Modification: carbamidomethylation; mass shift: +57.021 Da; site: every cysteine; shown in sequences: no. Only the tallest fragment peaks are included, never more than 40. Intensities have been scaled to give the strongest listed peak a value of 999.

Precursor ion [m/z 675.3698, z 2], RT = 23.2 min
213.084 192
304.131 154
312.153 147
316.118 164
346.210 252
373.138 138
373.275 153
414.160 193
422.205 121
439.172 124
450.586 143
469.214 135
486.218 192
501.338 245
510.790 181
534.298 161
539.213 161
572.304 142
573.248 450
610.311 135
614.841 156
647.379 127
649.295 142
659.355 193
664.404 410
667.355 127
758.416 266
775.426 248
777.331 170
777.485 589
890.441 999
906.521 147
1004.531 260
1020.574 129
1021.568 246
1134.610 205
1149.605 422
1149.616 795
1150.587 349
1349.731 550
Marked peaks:
373.275,y3
501.338,y4
664.404,y5
777.485,y6
906.521,y7
1020.574,y8
510.790,y8^2
1149.616,y9
573.248,b5
647.379,y5-17
312.153,b3-18
1349.731,prec
373.138,internal ENE
486.218,internal IENE
Match: SIENEIYQILK [high, 99%]
Modified residues: none
Monoisotopic mass: 1348.7238 Da
Error: +0.9 ppm
Matched intensity: 42%
Backbone bonds with an ion: 7 of 10
Protein match: Kinetochore protein NDC80 (NDC80, P40460)
Protein positions: 182-192
Precursor neutral mass: 1348.725 Da

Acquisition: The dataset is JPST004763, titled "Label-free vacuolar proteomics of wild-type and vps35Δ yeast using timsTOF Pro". Source organism: Saccharomyces cerevisiae. Vacuoles were isolated from wild-type and vps35 deletion Saccharomyces cerevisiae grown to stationary phase and analysed by label-free proteomics. The aim was to identify retromer cargoes that accumulate in vacuoles when the retromer subunit Vps35 is missing. Experimental condition: strain: BY4741; material: isolated vacuoles; genotype: vps35 deletion; time: stationary phase. Cleaved with trypsin. Spectrometer: timsTOF Pro.